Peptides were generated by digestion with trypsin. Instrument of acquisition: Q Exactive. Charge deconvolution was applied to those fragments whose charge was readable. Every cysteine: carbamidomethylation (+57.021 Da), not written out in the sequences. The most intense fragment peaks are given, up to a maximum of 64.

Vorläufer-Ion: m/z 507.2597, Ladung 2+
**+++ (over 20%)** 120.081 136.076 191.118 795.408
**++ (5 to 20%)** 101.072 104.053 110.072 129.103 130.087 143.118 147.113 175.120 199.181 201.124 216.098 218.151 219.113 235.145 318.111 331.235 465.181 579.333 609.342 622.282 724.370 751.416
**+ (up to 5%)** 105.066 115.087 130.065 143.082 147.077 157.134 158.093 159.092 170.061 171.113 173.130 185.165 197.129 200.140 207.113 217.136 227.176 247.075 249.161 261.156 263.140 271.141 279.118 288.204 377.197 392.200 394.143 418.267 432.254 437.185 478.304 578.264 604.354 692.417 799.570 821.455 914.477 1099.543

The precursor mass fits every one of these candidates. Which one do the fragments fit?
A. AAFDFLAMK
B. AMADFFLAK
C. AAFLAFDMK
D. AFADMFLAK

Choice D, AFADMFLAK. Matched b and y ions per candidate: 4 for A, 4 for B, 3 for C and 8 for D.

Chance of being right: 99%
Fragment assignments: y1 +K at 147.113 | y2 +A at 218.151 | y3 +L at 331.235 | y4 +F at 478.304 | y5 +M at 609.342 | y6 +D at 724.370 | y7 +A at 795.408 | b2 +AF at 219.113 | y1-H2O at 129.103 | y1-NH3 at 130.087 | y2-H2O at 200.140 | y2-NH3 at 201.124 | a2 at 191.118 | int DM at 247.075 | int MF at 279.118 | int ADM at 318.111 | int MFL at 392.200 | int DMF at 394.143 | int FADM at 465.181 | imm(M) at 104.053 | imm(F) at 120.081